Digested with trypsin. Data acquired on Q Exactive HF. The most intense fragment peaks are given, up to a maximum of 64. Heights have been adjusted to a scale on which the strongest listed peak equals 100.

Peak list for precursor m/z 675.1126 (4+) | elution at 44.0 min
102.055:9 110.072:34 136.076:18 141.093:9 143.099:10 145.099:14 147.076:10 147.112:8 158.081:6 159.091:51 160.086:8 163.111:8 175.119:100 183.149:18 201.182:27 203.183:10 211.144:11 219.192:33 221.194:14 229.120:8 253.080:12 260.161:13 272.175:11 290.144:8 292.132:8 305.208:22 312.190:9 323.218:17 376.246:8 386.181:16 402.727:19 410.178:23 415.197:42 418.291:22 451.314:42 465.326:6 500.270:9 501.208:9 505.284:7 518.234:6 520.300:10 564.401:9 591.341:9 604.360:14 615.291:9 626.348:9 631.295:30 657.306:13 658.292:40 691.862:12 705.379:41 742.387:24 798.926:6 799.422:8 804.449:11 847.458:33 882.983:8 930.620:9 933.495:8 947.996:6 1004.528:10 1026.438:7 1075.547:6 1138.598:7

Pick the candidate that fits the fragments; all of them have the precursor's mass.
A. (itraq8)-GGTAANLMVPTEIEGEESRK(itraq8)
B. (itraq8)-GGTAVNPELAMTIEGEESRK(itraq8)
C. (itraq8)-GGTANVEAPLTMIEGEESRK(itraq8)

Answer: C
The number of matched b and y ions is 6 for A, 9 for B and 15 for C.

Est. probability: 99%
Fragment ions: immonium E at 102.055, internal PLT at 312.190, y1 at 451.314, y6^2 at 505.284, b3 at 520.300, b4 at 591.341, y8^2 at 626.348, y9^2 at 691.862, b5 at 705.379, y10^2 at 742.387, y11^2 at 798.926, y11^2 M+1 at 799.422, b6 at 804.449, y12^2 at 847.458, y13^2 at 882.983, b7 at 933.495, b8 at 1004.528, y7 at 1138.598